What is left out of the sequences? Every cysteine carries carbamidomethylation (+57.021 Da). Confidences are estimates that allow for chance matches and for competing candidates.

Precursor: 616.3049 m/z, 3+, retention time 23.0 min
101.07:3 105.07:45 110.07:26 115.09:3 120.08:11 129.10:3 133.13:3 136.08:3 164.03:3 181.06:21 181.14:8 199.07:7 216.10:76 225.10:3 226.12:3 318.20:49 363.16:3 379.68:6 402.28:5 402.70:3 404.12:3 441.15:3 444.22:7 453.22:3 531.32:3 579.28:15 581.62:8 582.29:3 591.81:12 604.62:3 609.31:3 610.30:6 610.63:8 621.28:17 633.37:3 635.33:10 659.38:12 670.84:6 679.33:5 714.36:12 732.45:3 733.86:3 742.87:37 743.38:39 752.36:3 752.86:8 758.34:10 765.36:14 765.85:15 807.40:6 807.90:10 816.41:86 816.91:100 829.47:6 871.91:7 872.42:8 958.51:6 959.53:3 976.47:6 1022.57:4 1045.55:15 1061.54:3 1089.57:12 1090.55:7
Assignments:
y3+ +VRK 402.28
y4+ +E 531.32
y5+ +Q 659.38
y9+ 1045.55
y10++ +H 591.81
y11++ +S 635.33
y12++ +A 670.84
y13++ +S 714.36
y14++ +G 742.87
y15++ +F 816.41
b2+ +SQ 216.10
b3+ +F 363.16
y1-H2O+ 129.10
y14-H2O++ 733.86
y15-H2O++ 807.40
y16-NH3++ 871.91
b2-NH3+ 199.07
precursor-H2O+++ 610.30
precursor-NH3+++ 610.63
internal SH 225.10
imm. Q 101.07
imm. H 110.07
imm. F 120.08
y14++ M+1 743.38
y15-H2O++ M+1 807.90
y15++ M+1 816.91
y16-NH3++ M+1 872.42
Proposed peptide: SQFGSASHSEAVQEVRK
Probability: 0.99
Modified residues: none
Formula: C77H123N25O28
Theoretical neutral mass: 1845.8969 Da
Mass error: -2.2 ppm
Intensity explained: 62%
Bond coverage: 10 of 16
Source protein: E3 ubiquitin-protein ligase RNF168 (RNF168, Q8IYW5)
Position in protein: 233-249
Precursor neutral mass: 1845.893 Da

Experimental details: organism=Homo sapiens. Experimental condition: extract: whole proteome; method: triplex SILAC (light/medium/heavy), basic reversed-phase fractionation, Q Exactive; silac mix: light lenalidomide 1 uM, medium lenalidomide 10 uM, heavy DMSO; fraction: 14. Peptides were produced with trypsin as the protease. Which fragmentation method? HCD.